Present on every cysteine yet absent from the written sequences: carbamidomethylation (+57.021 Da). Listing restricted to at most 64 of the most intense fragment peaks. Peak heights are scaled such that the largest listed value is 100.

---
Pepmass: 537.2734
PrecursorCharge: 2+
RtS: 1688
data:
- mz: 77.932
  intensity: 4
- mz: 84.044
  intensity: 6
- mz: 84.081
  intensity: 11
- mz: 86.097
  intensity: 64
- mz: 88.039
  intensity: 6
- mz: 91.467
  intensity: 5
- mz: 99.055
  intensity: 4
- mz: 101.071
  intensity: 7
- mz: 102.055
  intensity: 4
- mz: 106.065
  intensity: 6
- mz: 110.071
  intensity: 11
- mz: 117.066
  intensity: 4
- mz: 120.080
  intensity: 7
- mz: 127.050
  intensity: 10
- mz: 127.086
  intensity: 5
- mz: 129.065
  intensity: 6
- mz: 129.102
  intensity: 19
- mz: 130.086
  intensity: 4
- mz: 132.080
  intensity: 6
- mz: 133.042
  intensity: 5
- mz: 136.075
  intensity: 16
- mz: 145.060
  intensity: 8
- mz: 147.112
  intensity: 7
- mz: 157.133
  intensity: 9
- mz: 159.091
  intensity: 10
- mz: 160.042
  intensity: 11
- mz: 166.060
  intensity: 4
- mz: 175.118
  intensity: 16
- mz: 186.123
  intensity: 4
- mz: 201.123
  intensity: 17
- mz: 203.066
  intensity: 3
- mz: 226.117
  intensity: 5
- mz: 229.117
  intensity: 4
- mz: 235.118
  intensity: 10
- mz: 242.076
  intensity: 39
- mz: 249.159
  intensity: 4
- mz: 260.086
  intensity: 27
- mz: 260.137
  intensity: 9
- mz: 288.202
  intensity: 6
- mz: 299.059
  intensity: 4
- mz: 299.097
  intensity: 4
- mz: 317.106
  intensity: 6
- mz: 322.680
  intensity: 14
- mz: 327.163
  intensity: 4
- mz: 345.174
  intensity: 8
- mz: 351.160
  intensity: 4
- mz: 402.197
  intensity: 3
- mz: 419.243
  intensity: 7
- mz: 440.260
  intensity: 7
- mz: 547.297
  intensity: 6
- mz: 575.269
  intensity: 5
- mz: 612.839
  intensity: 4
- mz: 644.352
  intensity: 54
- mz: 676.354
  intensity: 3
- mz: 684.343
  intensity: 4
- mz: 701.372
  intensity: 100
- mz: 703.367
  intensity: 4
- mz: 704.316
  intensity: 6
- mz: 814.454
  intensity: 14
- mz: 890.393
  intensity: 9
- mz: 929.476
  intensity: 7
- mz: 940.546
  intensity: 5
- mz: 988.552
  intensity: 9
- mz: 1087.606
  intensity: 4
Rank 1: GSDLGPQMLR, 99%
Modifications: none; Molecular formula: C44H76N14O15S; Monoisotopic mass: 1072.5335 Da; Taxon: Homo sapiens; Observed mass: 1072.532 Da
Matched peaks: 84.044 = immonium Q-NH3; 86.097 = immonium L/I; 88.039 = immonium D; 101.071 = immonium Q; 117.066 = a2; 127.050 = b2-H2O; 145.060 = b2; 175.118 = y1; 201.123 = internal DL-CO; 203.066 = internal SD; 226.117 = internal PQ; 229.117 = internal DL; 242.076 = b3-H2O; 260.086 = b3; 288.202 = y2; 322.680 = y5^2; 419.243 = y3; 547.297 = y4; 644.352 = y5; 684.343 = y6-NH3; 701.372 = y6; 814.454 = y7; 929.476 = y8

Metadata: The origin of the sample is Homo sapiens. The sample: material: urine; time: within 72 hours of birth; extract: MStern Blotting tryptic digest. Cleavage enzyme: trypsin. Data were collected with HCD fragmentation on Q Exactive.